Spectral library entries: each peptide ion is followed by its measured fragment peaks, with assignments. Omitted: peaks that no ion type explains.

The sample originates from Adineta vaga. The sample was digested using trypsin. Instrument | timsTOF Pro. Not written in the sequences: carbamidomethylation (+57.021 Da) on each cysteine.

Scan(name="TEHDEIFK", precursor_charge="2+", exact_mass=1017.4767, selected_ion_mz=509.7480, ms2=[(294.18,412,"y2"),(364.12,187,"internal EHD-H2O"),(368.16,322,"b3"),(382.14,312,"internal EHD"),(394.70,435,"y6^2"),(459.22,268,"y7^2"),(483.19,294,"b4"),(495.22,538,"internal HDEI"),(612.22,999,"b5"),(651.34,404,"y5"),(697.32,246,"a6"),(725.31,940,"b6"),(788.39,883,"y6")])
Conf.: very high